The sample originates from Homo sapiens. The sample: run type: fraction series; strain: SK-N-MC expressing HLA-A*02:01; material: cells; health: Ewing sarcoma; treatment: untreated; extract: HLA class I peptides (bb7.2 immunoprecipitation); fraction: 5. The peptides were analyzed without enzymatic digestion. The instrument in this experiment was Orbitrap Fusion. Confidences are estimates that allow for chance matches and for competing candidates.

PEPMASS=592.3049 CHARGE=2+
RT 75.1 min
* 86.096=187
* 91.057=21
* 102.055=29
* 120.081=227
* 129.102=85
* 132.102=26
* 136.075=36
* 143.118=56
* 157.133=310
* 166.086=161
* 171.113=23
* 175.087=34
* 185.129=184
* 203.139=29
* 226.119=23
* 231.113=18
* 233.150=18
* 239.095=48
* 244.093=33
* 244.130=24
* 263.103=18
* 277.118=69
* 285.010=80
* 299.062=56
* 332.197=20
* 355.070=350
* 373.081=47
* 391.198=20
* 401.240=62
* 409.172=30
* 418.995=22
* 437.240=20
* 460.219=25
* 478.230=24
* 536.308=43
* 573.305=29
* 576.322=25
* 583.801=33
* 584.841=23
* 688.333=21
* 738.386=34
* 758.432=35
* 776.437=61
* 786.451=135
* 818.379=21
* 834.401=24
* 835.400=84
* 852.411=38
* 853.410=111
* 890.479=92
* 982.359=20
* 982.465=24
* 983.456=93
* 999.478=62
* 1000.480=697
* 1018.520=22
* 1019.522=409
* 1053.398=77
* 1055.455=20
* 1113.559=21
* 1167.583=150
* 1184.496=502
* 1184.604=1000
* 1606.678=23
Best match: ALFDKSINEF, 0.90
PTMs: none; Molecular formula: C55H82N12O17; Cleavages seen: 4 of 9; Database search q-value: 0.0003; Protein: Kinetochore protein Spc25 (SPC25, Q9HBM1); Position in protein: 7-16; Order not fixed by the main ion series: A1-L2, D4-I7, N8-E9
Marked peaks: 157.133 -> a2; 120.081 -> imm F; 86.096 -> imm L/I; 185.129 -> b2; 166.086 -> y1; 277.118 -> y2-H2O; 999.478 -> y8; 852.411 -> y7; 409.172 -> y3; 102.055 -> imm E; 478.230 -> int(FDKS); 834.401 -> y7-H2O; 1018.520 -> b9; 332.197 -> b3; 391.198 -> int(FDK)